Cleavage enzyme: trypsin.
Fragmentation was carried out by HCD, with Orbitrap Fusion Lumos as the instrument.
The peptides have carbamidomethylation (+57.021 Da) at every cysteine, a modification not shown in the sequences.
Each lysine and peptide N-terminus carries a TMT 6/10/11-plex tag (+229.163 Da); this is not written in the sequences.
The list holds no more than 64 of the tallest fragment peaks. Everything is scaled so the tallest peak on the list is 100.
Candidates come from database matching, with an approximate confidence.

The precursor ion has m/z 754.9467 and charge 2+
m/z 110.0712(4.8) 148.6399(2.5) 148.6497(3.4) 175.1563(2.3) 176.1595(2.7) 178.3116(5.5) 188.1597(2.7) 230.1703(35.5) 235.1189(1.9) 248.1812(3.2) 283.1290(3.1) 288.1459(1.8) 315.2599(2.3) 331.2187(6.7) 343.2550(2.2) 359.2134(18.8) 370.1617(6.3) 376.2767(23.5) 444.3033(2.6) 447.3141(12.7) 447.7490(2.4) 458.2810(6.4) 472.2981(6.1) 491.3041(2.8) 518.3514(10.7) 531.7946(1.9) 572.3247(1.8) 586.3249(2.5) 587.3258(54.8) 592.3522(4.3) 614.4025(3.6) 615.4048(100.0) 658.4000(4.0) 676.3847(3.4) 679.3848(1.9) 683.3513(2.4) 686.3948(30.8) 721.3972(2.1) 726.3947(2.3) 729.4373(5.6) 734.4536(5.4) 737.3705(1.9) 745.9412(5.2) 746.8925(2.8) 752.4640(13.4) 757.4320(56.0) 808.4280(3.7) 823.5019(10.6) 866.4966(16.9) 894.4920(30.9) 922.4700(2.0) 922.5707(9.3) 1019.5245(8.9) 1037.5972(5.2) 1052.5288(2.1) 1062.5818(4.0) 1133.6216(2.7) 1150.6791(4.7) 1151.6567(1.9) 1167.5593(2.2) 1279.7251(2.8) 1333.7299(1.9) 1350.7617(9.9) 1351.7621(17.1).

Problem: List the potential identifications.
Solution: ELDVAHPAAK (prob. 0.99)

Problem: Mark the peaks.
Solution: y1 (376.2767); y2 (447.3141); y3 (518.3514); y4 (615.4048); y5 (752.4640); y6 (823.5019); y7 (922.5707); y8 (1037.5972); y9 (1150.6791); b1 (359.2134); b2 (472.2981); b3 (587.3258); b4 (686.3948); b5 (757.4320); b6 (894.4920); b6^2 (447.7490); b8 (1062.5818); b8^2 (531.7946); b9 (1133.6216); a1 (331.2187); a2 (444.3033); a4 (658.4000); a5 (729.4373); a6 (866.4966); prec-H2O^2 (745.9412); int(HP) (235.1189); immonium H (110.0712); whole tag (230.1703)

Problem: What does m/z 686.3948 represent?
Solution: The ion observed at m/z 686.3948 is b4. It represents the first 4 residues (ELDV), charge 1+.